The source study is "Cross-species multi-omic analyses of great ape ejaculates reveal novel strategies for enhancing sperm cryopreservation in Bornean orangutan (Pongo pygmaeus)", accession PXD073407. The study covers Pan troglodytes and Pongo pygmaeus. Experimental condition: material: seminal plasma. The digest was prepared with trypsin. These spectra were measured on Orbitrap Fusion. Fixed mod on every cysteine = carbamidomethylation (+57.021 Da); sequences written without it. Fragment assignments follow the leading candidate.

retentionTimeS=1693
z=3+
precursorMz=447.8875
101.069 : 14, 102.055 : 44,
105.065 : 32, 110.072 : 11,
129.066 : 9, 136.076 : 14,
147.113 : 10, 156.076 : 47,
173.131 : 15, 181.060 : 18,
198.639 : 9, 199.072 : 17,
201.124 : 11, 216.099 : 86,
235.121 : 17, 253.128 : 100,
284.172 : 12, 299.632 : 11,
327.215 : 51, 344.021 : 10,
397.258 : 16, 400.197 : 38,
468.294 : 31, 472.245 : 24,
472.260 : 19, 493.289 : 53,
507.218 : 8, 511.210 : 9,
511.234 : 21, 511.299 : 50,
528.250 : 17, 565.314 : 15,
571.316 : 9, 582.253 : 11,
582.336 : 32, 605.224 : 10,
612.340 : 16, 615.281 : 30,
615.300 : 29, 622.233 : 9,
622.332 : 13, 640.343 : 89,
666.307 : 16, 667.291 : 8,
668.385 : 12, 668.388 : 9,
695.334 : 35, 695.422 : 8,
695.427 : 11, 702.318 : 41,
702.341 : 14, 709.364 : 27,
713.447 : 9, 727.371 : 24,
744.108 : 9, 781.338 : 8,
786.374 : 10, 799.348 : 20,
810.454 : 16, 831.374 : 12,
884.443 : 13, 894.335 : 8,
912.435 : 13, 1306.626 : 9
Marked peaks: 156.076 y1 | 253.128 y2 | 400.197 y3 | 528.250 y4 | 615.281 y5 | 702.318 y6 | 831.374 y7 | 327.215 b3 | 511.299 b5 | 640.343 b6 | 727.371 b7 | 511.234 y4-NH3 | 299.632 y5-NH3++ | 493.289 b5-H2O | 622.332 b6-H2O | 709.364 b7-H2O | 612.340 a6 | 216.099 internal-SQ | 101.069 imm Q | 102.055 imm E | 110.072 imm H
Putative peptide: GRLPSESSQFPH [0.99]
Monoisotopic mass: 1340.6473 Da; Error: -4.9 ppm; Explained intensity: 56%; Bonds covered: 8 of 11; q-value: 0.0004; Observed mass: 1340.641 Da; Residues the ladder does not order: G1-L3, P4-S5